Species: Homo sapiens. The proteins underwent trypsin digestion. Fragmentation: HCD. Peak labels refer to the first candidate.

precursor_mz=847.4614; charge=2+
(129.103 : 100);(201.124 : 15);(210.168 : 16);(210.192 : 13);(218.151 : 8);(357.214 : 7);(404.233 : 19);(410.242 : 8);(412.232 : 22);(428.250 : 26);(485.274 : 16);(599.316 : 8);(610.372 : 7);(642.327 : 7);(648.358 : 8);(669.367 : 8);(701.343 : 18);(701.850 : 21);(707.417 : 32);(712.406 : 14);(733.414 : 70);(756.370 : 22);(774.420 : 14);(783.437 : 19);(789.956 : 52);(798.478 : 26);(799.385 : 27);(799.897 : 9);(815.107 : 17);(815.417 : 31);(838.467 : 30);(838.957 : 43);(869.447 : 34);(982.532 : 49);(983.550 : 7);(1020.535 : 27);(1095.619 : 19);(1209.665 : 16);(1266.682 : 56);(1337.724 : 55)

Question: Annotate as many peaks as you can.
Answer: 218.151 is y2 +AK | 412.232 is y4 +GH | 642.327 is y6 +TE | 756.370 is y7 +N | 869.447 is y8 +L | 982.532 is y9 +L | 1095.619 is y10 +I | 1209.665 is y11 +N | 1266.682 is y12 +G | 1337.724 is y13 +A | 669.367 is y13++ | 733.414 is y14++ +K | 789.956 is y15++ +I | 357.214 is b3 +DIK | 428.250 is b4 +A | 485.274 is b5 +G | 599.316 is b6 +N | 712.406 is b7 +I | 774.420 is b15++ | 129.103 is y1-H2O | 410.242 is b4-H2O | 201.124 is a2 | 838.467 is prec-H2O++ | 838.957 is prec-NH3++

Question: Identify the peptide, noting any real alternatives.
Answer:
1) DIKAGNILLNTEGHAK, very strong